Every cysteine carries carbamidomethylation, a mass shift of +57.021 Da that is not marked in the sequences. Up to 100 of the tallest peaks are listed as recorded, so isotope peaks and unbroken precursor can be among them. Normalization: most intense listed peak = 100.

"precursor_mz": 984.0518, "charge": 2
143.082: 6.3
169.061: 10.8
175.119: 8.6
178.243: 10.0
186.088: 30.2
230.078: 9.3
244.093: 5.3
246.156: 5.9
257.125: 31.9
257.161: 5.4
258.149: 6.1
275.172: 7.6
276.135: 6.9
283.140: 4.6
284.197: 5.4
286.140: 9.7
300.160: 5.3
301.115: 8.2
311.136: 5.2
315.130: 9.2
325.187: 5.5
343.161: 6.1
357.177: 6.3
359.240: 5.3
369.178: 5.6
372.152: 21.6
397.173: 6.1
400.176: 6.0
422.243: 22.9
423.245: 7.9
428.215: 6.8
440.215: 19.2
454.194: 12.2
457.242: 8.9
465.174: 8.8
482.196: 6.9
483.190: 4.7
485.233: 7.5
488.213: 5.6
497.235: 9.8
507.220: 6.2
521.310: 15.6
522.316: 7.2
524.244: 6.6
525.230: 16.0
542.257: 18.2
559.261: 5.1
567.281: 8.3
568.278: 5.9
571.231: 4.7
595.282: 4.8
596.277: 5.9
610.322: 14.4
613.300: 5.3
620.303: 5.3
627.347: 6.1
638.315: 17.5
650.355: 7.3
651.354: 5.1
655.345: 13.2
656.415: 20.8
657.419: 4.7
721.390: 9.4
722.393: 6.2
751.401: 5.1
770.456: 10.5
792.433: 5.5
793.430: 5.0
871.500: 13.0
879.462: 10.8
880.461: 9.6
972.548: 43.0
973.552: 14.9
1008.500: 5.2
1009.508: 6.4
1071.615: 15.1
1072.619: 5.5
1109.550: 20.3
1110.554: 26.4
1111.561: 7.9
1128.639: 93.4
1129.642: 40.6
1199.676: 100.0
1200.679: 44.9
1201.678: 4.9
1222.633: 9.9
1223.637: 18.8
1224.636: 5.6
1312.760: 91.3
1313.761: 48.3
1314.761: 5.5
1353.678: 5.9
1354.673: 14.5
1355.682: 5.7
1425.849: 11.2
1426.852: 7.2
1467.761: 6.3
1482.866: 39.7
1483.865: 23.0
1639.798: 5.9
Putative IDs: {"AANDLGIIAGVTTNPSLIAR": "99%"}
Modified residues: none
Explained intensity: 63%
Cleavages seen: 16 of 19
Precursor neutral mass: 1966.089 Da
Stretches of unproven order: P15-L17
Ions assigned: b2 143.082, y1 175.119, internal-ND 230.078, y2 246.156, b3 257.125, internal-LGI 284.197, internal-DLG 286.140, internal-AND 301.115, internal-NDL 343.161, y3 359.240, b4 372.152, a5 457.242, b5 485.233, b6-H2O 524.244, b6-NH3 525.230, b6 542.257, a7 627.347, b7-NH3 638.315, b7 655.345, y6 656.415, y6 iso1 657.419, b8-NH3 751.401, y7 770.456, y8 871.500, b10-NH3 879.462, b10-NH3 iso1 880.461, y9 972.548, y9 iso1 973.552, y10 1071.615, y10 iso1 1072.619, y11 1128.639, y11 iso1 1129.642, y12 1199.676, y12 iso1 1200.679, y12 iso2 1201.678, y13 1312.760, y13 iso1 1313.761, y13 iso2 1314.761, y14 1425.849, y14 iso1 1426.852, y15 1482.866, y15 iso1 1483.865
Probable second peptide in the scan: GQAAGDLMITESAAEVFQK/2 at m/z 983.48, with b2 186.088, y2 275.172, y3 422.243, y4 521.310, y5 650.355, y6 721.390, y9 1008.500, y10 1109.550, y11 1222.633, y12 1353.678

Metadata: Organism of origin: Moorella thermoacetica ATCC 39073. Sample conditions: strain: ATCC 39073. Cleavage enzyme: trypsin. Spectra were recorded on Orbitrap Fusion Lumos using HCD fragmentation.